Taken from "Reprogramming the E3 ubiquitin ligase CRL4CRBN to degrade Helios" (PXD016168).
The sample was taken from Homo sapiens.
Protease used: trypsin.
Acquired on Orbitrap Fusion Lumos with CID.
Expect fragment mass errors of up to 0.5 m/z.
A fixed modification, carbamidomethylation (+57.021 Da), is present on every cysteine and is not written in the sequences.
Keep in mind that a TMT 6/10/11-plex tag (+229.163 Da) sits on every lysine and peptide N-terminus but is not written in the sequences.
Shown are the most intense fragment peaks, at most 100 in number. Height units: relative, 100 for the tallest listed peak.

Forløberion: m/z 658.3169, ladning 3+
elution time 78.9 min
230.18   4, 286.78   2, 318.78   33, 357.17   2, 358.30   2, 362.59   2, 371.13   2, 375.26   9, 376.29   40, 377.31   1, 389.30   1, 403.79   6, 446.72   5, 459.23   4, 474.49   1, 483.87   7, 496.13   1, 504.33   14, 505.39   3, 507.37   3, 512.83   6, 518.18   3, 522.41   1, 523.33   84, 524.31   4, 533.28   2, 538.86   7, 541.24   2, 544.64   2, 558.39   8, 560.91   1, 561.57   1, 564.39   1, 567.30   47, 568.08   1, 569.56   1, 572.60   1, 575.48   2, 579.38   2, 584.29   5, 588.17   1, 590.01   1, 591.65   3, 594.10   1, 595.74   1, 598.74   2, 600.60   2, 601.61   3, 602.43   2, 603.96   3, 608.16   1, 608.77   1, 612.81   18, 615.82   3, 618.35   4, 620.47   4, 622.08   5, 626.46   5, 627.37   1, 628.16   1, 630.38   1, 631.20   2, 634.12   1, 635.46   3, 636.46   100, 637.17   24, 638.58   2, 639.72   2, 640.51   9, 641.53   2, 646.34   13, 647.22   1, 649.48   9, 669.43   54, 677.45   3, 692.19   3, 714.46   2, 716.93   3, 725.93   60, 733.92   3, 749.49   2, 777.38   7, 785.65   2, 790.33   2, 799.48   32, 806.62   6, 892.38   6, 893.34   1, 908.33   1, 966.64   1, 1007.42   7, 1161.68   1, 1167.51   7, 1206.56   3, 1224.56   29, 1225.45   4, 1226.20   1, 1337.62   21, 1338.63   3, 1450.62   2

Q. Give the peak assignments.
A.
* 376.29 = y1 +K
* 523.33 = y2 +M[Oxidation]
* 636.46 = y3 +L
* 318.78 = y3 2+
* 749.49 = y4 +I
* 375.26 = y4 2+
* 806.62 = y5 +G
* 403.79 = y5 2+
* 483.87 = y6 2+ +C
* 541.24 = y7 2+ +D
* 518.18 = b2 +QC
* 646.34 = b3 +Q
* 777.38 = b4 +M
* 892.38 = b5 +D
* 1007.42 = b6 +D
* 504.33 = b6 2+
* 1167.51 = b7 +C
* 584.29 = b7 2+
* 1224.56 = b8 +G
* 612.81 = b8 2+
* 1337.62 = b9 +I
* 669.43 = b9 2+
* 1450.62 = b10 +L
* 725.93 = b10 2+
* 799.48 = b11 2+ +M[Oxidation]
* 1206.56 = b8-H2O
* 716.93 = b10-H2O 2+
* 790.33 = b11-H2O 2+
* 377.31 = y1 iso1
* 524.31 = y2 iso1
* 647.22 = b3 iso1
* 893.34 = b5 iso1
* 1225.45 = b8 iso1
* 1338.63 = b9 iso1

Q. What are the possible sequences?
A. QCQMDDCGILM[Oxidation]K, 99%

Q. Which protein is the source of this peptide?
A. Kinetochore-associated protein 1 (KNTC1, P50748), residues 1167 to 1178.

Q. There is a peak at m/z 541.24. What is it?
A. mz=541.24; ion=y7 2+; description=the last 7 residues (DCGILMK), charge 2+

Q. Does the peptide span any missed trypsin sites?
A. There are none.

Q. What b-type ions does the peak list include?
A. b2, b3, b4, b5, b6, b7, b8, b9, b10 and b11.